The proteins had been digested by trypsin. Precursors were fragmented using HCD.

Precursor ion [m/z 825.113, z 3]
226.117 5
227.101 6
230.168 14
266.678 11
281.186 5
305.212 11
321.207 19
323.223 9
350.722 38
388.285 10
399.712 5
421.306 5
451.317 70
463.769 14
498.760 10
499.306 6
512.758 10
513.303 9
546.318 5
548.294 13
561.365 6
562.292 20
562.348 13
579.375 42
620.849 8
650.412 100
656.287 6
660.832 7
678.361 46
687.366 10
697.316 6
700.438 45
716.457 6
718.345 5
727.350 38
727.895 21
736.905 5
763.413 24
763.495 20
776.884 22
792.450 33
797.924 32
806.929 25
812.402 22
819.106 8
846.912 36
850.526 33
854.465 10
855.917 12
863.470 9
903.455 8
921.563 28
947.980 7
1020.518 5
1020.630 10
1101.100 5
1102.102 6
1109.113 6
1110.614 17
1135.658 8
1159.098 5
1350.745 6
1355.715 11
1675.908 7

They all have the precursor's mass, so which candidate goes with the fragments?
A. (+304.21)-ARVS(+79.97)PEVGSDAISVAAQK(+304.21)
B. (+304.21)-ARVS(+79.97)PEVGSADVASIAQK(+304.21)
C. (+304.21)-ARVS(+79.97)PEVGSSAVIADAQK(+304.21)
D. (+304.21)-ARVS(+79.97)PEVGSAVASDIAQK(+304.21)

The answer is B, (+304.21)-ARVS(+79.97)PEVGSADVASIAQK(+304.21).

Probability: 0.99
Annotated peaks:
- y(3), 650.412
- y(1), 451.317
- b(11)-H3PO4++, 678.361
- b(4)-H3PO4, 700.438
- y(2), 579.375
- b(4)-H3PO4++, 350.722
- b(11)++, 727.350
- b(14)-H2O++, 846.912
- precursor-H3PO4+++, 792.450
- y(5), 850.526
- y(6), 921.563
- b(14)-H3PO4++, 806.929
- b(13)-H3PO4++, 763.413
- b(12)++, 776.884
- b(13)++, 812.402
- b(12)-H3PO4++, 727.895
- b(7)++, 562.292
- y(4), 763.495
- b(6)-H3PO4++, 463.769
- y(2)-NH3, 562.348
- b(14)++, 855.917
- b(11)-H3PO4, 1355.715
- cleaved tag, 305.212
- b(2)++, 266.678
- b(6)++, 512.758
- y(7), 1020.630
- b(15)-H3PO4++, 863.470
- b(7)-H3PO4++, 513.303
- y(8), 1135.658
- b(15)-H2O++, 903.455
- precursor-H2O+++, 819.106
- b(10)-H3PO4++, 620.849
- b(16)++, 947.980
- b(10)-H2O++, 660.832
- y(14), 1675.908
- y(11), 1350.745
- y(2)-H2O, 561.365
- int PE, 227.101
- b(11)-H2O++, 718.345
- b(4)++, 399.712